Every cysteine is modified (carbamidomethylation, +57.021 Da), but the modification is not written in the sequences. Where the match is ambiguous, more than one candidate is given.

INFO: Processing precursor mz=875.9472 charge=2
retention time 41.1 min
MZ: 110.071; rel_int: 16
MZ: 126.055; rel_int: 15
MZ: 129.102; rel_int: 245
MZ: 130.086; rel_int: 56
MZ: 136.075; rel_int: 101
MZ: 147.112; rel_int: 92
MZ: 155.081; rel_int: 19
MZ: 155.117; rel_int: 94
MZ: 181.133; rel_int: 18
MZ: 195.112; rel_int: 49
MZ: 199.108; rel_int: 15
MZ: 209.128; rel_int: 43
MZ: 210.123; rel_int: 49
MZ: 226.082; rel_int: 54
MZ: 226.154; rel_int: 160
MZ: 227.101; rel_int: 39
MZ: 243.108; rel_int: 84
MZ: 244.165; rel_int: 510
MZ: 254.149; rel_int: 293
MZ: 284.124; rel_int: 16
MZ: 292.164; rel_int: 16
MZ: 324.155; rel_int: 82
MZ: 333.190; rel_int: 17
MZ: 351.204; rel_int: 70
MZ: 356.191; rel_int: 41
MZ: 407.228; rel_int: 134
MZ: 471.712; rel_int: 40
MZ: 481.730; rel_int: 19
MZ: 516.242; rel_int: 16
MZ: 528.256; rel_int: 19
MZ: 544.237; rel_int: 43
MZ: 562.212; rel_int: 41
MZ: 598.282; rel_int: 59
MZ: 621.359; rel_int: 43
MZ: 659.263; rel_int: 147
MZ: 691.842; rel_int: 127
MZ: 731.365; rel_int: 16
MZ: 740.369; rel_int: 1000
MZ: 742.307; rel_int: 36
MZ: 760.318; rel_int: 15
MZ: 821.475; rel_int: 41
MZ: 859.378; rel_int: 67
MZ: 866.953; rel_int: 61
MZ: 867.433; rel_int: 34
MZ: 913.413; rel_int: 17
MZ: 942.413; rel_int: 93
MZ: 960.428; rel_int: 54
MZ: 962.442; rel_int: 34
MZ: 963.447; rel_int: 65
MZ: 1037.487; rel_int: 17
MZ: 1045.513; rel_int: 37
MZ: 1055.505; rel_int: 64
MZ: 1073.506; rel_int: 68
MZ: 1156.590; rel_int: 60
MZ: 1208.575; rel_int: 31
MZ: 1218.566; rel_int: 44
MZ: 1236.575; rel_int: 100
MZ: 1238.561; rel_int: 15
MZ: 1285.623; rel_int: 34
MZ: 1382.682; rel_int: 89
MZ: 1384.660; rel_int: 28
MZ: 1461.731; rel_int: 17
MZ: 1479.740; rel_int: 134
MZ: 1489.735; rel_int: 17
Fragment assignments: 147.112: y1 +K, 244.165: y2 +P, 407.228: y3 +Y, 621.359: y5 +TL, 821.475: y7 +TV, 1156.590: y10 +GYD, 1285.623: y11 +E, 1382.682: y12 +P, 691.842: y12^2+, 1479.740: y13 +P, 740.369: y13^2+, 516.242: b9^2+, 129.102: y1-H2O, 130.086: y1-NH3, 226.154: y2-H2O, 1461.731: y13-H2O, 731.365: y13-H2O^2+, 254.149: b2-H2O, 351.204: b3-H2O, 867.433: p-NH3^2+, 195.112: internal PP, 199.108: internal PE-CO, 227.101: internal PE, 284.124: internal PEG, 324.155: internal PPE, 544.237: internal PPEGY, 562.212: internal PEGYD, 659.263: internal PPEGYD, 136.075: imm. Y
Hits:
- [+42.0106]-TKPPEGYDTVTLYPK - 0.99
PTMs: acetylation on the N-terminus
Chemical formula: C81H123N17O26
Matched intensity: 72%
Backbone bonds with an ion: 10 of 14
Observed mass: 1749.880 Da
Stretches of unproven order: T1-K2, G6-D8, T11-L12

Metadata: The sample was obtained from Homo sapiens. The protein sample was treated with trypsin for digestion. Fragment ions were generated by HCD.